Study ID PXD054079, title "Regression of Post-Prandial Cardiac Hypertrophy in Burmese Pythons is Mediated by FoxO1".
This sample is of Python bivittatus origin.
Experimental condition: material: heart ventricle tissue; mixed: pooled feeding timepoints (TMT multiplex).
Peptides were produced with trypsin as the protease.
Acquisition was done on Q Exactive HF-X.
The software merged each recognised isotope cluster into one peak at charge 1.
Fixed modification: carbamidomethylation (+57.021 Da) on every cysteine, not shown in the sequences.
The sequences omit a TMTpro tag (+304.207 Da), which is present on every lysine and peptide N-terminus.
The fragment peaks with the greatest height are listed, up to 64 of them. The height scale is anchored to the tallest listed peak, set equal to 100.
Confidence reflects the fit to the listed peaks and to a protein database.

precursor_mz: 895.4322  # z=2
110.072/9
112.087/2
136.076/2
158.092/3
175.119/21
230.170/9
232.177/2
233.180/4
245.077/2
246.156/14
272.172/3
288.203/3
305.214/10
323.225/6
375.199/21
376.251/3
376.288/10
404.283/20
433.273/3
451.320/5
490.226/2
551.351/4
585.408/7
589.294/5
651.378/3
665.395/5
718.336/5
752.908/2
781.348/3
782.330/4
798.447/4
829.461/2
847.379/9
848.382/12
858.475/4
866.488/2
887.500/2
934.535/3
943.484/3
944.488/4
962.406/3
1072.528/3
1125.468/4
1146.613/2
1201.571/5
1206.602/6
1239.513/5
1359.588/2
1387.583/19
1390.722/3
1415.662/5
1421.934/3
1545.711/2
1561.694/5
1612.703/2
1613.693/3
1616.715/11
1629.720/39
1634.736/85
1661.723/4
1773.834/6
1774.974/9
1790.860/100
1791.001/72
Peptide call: VFNYDEEVDEAR (prob. 99%)
Mods: only the fixed ones
Error: +0.4 ppm
Bonds covered: 11 of 11
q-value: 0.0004
Source protein: Titin (TTN, A0A9F5I8Y1)
Location: 30515-30526
Protein's organism: Python bivittatus
Measured neutral mass: 1788.850 Da
Marked peaks: {"y3": 375.20, "y1": 175.12, "b1": 404.28, "y2": 246.16, "a1": 376.29, "cleaved tag": 305.21, "y7": 847.38, "y5": 589.29, "y10": 1239.51, "b3": 665.40, "b7": 1201.57, "b9": 1415.66, "y6": 718.34, "b2": 551.35, "y9": 1125.47, "b5": 943.48, "b6": 1072.53, "y1-17": 158.09, "y8": 962.41, "imm. Y": 136.08, "imm. R-17": 112.09, "y4": 490.23}